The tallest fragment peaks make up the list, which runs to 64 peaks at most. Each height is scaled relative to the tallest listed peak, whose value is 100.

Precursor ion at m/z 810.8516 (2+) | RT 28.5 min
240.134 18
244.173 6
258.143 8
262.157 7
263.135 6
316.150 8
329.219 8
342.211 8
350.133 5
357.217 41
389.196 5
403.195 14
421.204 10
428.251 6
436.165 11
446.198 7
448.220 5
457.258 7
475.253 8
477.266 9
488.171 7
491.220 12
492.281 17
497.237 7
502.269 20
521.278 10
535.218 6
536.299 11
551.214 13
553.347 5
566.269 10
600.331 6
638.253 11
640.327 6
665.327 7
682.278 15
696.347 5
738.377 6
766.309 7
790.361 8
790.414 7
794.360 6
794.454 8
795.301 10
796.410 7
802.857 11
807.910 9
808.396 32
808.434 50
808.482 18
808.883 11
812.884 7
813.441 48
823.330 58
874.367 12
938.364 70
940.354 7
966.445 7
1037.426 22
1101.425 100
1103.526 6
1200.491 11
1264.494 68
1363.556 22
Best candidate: GTVVYYDGQM(+15.99)NDSR [99%]
Modifications: oxidation on M10
Formula: C67H101N19O26S
Backbone bonds with an ion: 8 of 13
From protein: Glycerol-3-phosphate dehydrogenase SDP6, mitochondrial (SDP6, Q9SS48)
Residues: 222-235
Neutral mass: 1619.689 Da
Order not fixed by the main ion series: G1-V3, N11-R14
Explained peaks: 491.220: y4, 638.253: y5, 766.309: y6, 823.330: y7, 938.364: y8, 1101.425: y9, 551.214: y9 2+, 1264.494: y10, 1363.556: y11, 682.278: y11 2+, 258.143: b3, 357.217: b4, 874.367: y8-CH4SO, 1037.426: y9-CH4SO, 1200.491: y10-CH4SO, 240.134: b3-H2O, 502.269: b5-H2O, 665.327: b6-H2O, 329.219: a4

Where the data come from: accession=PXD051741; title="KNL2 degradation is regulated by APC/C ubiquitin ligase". The sample was obtained from Arabidopsis thaliana. Recorded for this sample: extract: IgG bead affinity purification, in-gel tryptic digest. Digested with trypsin. Instrument of acquisition: maXis.